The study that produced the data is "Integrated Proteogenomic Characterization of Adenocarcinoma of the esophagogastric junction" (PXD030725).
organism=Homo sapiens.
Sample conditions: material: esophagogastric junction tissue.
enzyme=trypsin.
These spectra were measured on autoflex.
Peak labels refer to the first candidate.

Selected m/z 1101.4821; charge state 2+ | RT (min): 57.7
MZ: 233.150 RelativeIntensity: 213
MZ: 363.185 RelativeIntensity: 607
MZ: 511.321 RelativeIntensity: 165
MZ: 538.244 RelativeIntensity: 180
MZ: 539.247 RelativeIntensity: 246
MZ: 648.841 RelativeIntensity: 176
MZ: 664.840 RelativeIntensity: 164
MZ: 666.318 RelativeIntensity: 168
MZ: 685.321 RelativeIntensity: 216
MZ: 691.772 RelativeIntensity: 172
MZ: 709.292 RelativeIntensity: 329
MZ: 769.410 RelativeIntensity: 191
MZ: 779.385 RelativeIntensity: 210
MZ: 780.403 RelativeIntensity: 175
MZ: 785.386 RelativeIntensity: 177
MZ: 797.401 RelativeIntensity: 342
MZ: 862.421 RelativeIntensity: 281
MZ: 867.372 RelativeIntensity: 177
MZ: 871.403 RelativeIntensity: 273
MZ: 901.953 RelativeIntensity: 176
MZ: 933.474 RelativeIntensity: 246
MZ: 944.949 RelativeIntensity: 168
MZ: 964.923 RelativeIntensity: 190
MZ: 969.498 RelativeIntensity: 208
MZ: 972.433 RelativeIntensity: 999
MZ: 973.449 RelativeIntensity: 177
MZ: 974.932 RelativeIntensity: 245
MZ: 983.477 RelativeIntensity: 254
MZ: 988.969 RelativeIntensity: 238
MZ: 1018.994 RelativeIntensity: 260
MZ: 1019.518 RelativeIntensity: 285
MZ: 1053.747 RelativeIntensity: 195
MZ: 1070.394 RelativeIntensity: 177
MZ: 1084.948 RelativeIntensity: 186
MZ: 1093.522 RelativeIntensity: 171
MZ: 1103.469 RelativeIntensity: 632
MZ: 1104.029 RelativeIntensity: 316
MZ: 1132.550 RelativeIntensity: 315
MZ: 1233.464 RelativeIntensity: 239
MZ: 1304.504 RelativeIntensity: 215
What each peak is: 363.185 = y3, 538.244 = b5-H2O, 666.318 = b6-H2O, 709.292 = y5, 769.410 = a7, 779.385 = b7-H2O, 797.401 = b7, 867.372 = y14(2+), 969.498 = b9, 972.433 = y16(2+), 1070.394 = y8, 1132.550 = b10, 1233.464 = y9, 1304.504 = y10
Putative peptide: EEPLSQITAYC(cam)NSC(cam)WDTK, 0.90
Molecular formula: C93H140N24O34S2; From protein: E3 ubiquitin-protein ligase RNF213 (RNF213, Q63HN8); Residues: 968-985; Observed mass: 2200.950 Da; Stretches of unproven order: P3-L4, S5-I7, C11-S13, C14-W15, D16-K18